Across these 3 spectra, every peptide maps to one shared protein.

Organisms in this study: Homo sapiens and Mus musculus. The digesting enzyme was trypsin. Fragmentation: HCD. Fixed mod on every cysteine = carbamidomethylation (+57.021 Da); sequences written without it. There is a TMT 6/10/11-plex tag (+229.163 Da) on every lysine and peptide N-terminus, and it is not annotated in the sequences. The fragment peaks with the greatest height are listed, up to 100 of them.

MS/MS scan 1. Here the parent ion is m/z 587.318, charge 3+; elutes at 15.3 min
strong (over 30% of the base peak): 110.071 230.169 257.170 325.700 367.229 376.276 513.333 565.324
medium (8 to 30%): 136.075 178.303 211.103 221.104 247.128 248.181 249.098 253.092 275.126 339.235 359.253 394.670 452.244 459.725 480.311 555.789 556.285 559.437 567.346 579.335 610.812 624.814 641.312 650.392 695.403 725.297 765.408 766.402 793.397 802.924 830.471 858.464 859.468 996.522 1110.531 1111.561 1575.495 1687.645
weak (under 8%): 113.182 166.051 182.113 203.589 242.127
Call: HLSQYHDHHK
Confidence: almost certain, 99%
Identified fragments:
ion	m/z
y_1	376.276
y_2	513.333
y_2^2+	257.170
y_3	650.392
y_3^2+	325.700
b_1	367.229
b_2	480.311
b_3	567.346
b_4	695.403
b_5	858.464
y_1-NH3	359.253
a_1	339.235
a_5	830.471
internal HH-CO	247.128
internal HD	253.092
internal HH	275.126
imm H	110.071
imm Y	136.075
cleaved tag	230.169
b_5 M+1	859.468

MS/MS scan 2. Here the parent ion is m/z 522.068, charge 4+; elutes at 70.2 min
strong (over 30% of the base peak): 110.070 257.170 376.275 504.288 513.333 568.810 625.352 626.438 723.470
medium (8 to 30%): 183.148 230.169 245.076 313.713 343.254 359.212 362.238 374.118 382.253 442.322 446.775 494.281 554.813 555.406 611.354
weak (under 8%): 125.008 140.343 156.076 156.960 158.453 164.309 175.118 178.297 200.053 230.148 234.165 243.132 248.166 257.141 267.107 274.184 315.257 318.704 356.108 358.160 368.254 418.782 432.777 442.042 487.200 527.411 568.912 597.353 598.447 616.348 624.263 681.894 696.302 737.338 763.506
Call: LVIAHEDELIPLHK
Confidence: almost certain, 99%
Identified fragments:
ion	m/z
y_1	376.275
y_2	513.333
y_2^2+	257.170
y_3^2+	313.713
y_4	723.470
y_4^2+	362.238
y_5^2+	418.782
y_8^2+	597.353
b_1	343.254
b_2	442.322
b_3	555.406
b_4	626.438
b_5	763.506
b_5^2+	382.253
b_6^2+	446.775
b_7^2+	504.288
b_8^2+	568.810
b_9^2+	625.352
b_10^2+	681.894
b_9-H2O^2+	616.348
a_1	315.257
a_3	527.411
a_4	598.447
internal EL	243.132
internal ED	245.076
internal HE	267.107
internal EDE-H2O	356.108
internal DEL	358.160
internal EDE	374.118
internal EDEL	487.200
imm H	110.070
cleaved tag	230.169

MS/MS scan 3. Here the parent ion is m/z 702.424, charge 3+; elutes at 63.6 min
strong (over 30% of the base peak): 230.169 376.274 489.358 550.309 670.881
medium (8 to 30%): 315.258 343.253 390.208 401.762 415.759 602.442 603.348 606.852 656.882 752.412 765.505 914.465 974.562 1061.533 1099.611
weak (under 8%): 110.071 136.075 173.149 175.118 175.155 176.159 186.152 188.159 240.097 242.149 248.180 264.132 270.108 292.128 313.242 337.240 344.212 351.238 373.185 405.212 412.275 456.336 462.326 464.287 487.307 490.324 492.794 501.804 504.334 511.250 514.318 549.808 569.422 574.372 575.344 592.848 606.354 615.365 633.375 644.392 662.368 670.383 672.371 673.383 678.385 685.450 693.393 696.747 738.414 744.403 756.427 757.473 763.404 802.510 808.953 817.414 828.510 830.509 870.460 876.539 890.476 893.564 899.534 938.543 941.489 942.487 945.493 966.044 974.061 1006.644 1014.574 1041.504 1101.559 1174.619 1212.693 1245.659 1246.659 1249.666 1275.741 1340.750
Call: NKEPGDIQYLIK
Confidence: almost certain, 99%
Identified fragments:
ion	m/z
y_1	376.274
y_2	489.358
y_3	602.442
y_4	765.505
y_5	893.564
y_6	1006.644
y_9	1275.741
b_1	344.212
b_2^2+	351.238
b_3	830.509
b_3^2+	415.759
b_4^2+	464.287
b_5^2+	492.794
b_6	1099.611
b_6^2+	550.309
b_7	1212.693
b_7^2+	606.852
b_8	1340.750
b_8^2+	670.881
b_9^2+	752.412
b_10^2+	808.953
y_5-NH3	876.539
b_8-NH3^2+	662.368
a_3	802.510
precursor-NH3^3+	696.747
internal IQ	242.149
internal QY-CO	264.132
internal PGD	270.108
internal QY	292.128
internal IQY	405.212
internal KE	487.307
internal PGDIQ	511.250
imm Y	136.075
cleaved tag	230.169

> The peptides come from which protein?
Chromodomain-helicase-DNA-binding protein 1 (Chd1, P40201, Mus musculus).